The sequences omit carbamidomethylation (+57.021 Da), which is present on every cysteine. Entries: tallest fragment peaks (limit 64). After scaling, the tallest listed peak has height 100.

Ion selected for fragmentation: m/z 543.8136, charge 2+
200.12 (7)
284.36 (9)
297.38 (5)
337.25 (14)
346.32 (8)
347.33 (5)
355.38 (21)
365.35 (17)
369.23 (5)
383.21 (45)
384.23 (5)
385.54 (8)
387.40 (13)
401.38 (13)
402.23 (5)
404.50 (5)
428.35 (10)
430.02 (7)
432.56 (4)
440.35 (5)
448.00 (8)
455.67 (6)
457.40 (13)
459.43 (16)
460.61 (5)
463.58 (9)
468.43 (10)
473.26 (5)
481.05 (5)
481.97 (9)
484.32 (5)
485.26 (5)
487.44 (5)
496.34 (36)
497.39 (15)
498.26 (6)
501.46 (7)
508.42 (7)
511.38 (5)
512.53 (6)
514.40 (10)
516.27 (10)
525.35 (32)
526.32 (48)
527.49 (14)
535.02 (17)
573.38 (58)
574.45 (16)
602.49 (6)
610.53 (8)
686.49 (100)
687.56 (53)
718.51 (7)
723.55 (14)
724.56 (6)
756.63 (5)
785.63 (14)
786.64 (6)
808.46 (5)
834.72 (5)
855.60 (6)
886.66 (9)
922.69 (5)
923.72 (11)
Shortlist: {"EATVINIQAK": "very strong, 99%"}
Precursor error: +4.2 ppm; Bond coverage: 6 of 9; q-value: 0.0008; From protein: DNA topoisomerase (A0A8R1WFE6); Protein positions: 281-290; Species: Bombyx mori; Precursor neutral mass: 1085.613 Da
Peak assignments: {"284.36": "b3-H2O", "346.32": "y3", "383.21": "b4-H2O", "384.23": "b4-H2O+i", "401.38": "b4", "402.23": "b4+i", "459.43": "y4", "460.61": "y4+i", "496.34": "b5-H2O", "497.39": "b5-H2O+i", "514.40": "b5", "535.02": "precursor-H2O(2+)", "573.38": "y5", "574.45": "y5+i", "686.49": "y6", "687.56": "y6+i", "723.55": "b7-H2O", "785.63": "y7", "786.64": "y7+i", "886.66": "y8", "922.69": "b9-H2O"}

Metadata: In terms of species, the sample is from Bombyx mori. Conditions of this sample: strain: BmN4; material: cell lysate; extract: anti-Ago3 immunoprecipitate. Digest: trypsin. Instrument: LTQ Orbitrap Velos (fragmentation by CID). MS2 resolution: low (0.5 m/z tolerance).